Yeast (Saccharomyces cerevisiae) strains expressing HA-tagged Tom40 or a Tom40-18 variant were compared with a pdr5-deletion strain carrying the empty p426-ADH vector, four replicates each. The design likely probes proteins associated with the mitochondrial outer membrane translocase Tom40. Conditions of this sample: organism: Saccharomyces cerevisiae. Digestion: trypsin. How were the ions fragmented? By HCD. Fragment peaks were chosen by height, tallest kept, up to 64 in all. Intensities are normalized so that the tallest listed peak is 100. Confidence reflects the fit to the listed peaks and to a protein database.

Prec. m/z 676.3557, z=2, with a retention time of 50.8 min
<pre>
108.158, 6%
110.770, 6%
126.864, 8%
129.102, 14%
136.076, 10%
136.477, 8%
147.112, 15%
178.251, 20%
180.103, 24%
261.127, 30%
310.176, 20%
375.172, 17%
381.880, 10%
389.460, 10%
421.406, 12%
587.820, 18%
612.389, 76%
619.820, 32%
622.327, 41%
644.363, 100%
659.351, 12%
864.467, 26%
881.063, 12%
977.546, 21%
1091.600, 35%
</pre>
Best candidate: IM[Oxidation]NLNKPSQYK, 99%
Modified residues: oxidation on M2 | Chemical formula: C59H98N16O18S | Calculated monoisotopic mass: 1350.6966 Da | Matched intensity: 65% | Backbone bonds with an ion: 7 of 10 | Measured neutral mass: 1350.697 Da | Order not fixed by the main ion series: N5-K6, P7-Q9
Fragment ions: {"129.102": "y1-H2O", "136.076": "Imm-Y", "147.112": "y1", "261.127": "b2", "310.176": "y2", "375.172": "b3", "587.820": "y10-CH4SO++", "619.820": "y10++", "622.327": "y5", "644.363": "precursor-CH4SO++", "864.467": "y7", "977.546": "y8", "1091.600": "y9"}